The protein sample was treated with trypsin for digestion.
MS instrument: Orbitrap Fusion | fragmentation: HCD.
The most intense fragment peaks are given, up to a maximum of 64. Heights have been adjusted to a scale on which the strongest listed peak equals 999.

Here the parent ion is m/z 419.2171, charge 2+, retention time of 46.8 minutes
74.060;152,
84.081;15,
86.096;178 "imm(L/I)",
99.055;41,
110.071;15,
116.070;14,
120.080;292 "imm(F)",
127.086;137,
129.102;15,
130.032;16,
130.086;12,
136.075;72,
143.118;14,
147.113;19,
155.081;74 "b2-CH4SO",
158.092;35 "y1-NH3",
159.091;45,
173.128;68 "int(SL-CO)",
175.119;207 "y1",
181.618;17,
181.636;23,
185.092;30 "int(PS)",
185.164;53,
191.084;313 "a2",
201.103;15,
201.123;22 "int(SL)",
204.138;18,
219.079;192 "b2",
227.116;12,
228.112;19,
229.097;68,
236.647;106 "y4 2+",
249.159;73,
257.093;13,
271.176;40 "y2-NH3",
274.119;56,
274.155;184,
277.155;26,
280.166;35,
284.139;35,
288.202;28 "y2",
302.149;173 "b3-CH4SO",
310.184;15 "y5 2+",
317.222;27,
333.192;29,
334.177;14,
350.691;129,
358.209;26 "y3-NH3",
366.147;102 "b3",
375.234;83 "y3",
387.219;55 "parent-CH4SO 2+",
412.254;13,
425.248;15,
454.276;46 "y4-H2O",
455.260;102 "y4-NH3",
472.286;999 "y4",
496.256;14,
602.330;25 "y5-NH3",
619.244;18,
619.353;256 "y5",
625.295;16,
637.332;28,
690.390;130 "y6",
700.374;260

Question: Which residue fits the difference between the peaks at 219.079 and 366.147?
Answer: A residue mass of 147.068, that of phenylalanine (F), matches the observed gap of 147.068.

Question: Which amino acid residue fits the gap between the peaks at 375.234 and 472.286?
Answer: A difference of 97.052 is observed; it matches proline (P), residue mass 97.053.

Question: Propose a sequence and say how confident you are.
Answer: M(ox)AFPSLR (0.99)